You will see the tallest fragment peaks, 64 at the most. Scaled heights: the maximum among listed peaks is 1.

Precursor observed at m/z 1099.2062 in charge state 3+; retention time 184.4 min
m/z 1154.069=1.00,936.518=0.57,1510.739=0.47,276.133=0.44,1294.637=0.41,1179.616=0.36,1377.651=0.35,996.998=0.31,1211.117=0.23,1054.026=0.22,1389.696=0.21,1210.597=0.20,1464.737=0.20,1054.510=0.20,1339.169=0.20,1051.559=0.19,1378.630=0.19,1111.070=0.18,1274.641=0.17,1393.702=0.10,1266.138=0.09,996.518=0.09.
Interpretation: FQGGQTEQLSLDGDELLAVDQN(deam)GTKQTFVR (prob. 90%)
Modifications: deamidation on N22; Cleavages seen: 14 of 29; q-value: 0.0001; Taxon: Pseudomonas putida; Observed mass: 3294.597 Da; Stretches of unproven order: F1-Q2, G3-Q5, S10-L11, G13-L17, G23-R30
Fragment annotation:
m/z 1154.069: y21++
m/z 936.518: y8
m/z 1510.739: y28++
m/z 276.133: b2
m/z 1294.637: y11
m/z 1179.616: y10
m/z 1054.026: y19++
m/z 1389.696: y25++
m/z 1210.597: y22++
m/z 1464.737: y13
m/z 1339.169: y24++
m/z 1051.559: y9
m/z 1378.630: b26-H2O++
m/z 1274.641: y23++
m/z 1393.702: y12
m/z 1266.138: y23-NH3++
m/z 996.518: y18++

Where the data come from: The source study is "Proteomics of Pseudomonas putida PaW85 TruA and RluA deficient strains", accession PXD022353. Biological source: Pseudomonas putida KT2440. Sample conditions: strain: PaW85 (KT2440 isogenic); material: whole cells; genotype: wild type; medium: M9 glucose + casamino acids; time: mid-log phase. Protease used: trypsin. Mass spectrometer: LTQ Orbitrap XL.